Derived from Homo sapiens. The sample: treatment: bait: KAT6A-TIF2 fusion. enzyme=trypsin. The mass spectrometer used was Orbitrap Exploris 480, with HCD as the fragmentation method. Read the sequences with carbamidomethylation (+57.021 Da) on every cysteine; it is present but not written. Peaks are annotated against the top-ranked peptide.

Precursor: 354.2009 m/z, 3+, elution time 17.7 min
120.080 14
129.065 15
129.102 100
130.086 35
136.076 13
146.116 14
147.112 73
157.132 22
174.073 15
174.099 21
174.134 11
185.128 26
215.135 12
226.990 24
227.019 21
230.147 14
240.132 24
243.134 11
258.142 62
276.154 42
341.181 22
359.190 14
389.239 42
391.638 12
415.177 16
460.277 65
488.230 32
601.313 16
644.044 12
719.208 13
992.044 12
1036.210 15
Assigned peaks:
y1: 147.11
y2: 276.15
y3: 389.24
y4: 460.28
b2: 230.15
b3: 359.19
b4: 488.23
b5: 601.31
y1-H2O: 129.10
y1-NH3: 130.09
y2-H2O: 258.14
b3-H2O: 341.18
int(LA-CO): 157.13
int(LA): 185.13
int(EL-CO): 215.14
int(EL): 243.13
Ranked matches:
1) TKEELALEK (very high, 99%)
PTMs: none
Calculated monoisotopic mass: 1059.5812 Da
Explained intensity: 70%
Bond coverage: 7 of 8
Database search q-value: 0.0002
Protein's organism: Homo sapiens
Observed mass: 1059.581 Da
Order taken from the database: T1-K2